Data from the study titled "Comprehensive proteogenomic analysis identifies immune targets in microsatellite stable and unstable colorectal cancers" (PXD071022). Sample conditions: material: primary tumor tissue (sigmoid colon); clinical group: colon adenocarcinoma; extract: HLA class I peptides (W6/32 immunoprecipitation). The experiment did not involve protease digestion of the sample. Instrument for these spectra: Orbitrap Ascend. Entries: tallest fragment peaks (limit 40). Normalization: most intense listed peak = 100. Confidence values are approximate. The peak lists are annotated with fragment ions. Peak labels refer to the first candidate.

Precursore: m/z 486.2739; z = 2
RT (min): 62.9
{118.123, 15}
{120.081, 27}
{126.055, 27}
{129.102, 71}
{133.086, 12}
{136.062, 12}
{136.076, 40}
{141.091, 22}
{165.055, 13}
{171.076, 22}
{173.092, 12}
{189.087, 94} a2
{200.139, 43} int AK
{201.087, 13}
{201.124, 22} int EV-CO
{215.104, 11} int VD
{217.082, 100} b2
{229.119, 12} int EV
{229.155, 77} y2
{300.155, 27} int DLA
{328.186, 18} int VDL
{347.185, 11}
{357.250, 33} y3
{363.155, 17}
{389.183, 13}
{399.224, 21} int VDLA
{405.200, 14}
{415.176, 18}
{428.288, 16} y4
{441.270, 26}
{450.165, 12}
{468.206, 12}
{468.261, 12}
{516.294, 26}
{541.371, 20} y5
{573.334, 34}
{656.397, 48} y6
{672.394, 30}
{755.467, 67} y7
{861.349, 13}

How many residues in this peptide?
Its length is 9 residues.

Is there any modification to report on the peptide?
No, none to report.

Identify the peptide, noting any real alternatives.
{"SEVDLAKPL": "99%"}

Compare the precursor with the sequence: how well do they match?
Taking 486.2740 as the calculated m/z, the error equals -0.3 ppm.